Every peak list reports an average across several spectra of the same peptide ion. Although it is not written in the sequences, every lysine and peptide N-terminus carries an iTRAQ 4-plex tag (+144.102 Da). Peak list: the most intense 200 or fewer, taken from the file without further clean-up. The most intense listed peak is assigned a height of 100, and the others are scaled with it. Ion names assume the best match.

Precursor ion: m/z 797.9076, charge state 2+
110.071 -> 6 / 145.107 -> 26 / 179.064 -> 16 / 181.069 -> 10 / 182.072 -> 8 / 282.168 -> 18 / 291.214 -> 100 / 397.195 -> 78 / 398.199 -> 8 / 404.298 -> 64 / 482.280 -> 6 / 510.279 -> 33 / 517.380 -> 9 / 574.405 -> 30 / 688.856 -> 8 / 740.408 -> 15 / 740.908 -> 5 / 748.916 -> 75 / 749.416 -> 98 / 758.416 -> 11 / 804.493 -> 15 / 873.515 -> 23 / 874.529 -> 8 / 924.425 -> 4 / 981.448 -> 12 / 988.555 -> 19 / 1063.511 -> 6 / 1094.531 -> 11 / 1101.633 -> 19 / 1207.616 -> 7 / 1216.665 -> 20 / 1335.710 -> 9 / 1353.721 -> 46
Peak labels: 110.071 is imm H; 145.107 is cleaved tag; 282.168 is b1; 291.214 is y1; 397.195 is b2; 398.199 is b2 M+1; 404.298 is y2; 482.280 is a3; 510.279 is b3; 517.380 is y3; 574.405 is y4; 748.916 is p-98^2+; 749.416 is p-98^2+ M+1; 804.493 is y6; 873.515 is y7-98; 874.529 is y7-98 M+1
Peptide call: HDINS[+79.9663]TEGIIK
Probability: 95%
Alternative assignments: nothing close
PTMs: phosphorylation on S5
Elemental formula: C60[13C]6H112N17[15N]2O24P
Explained intensity: 72%
Backbone bonds with an ion: 8 of 10

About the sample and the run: Sample from Plasmodium falciparum. Fragmentation: HCD.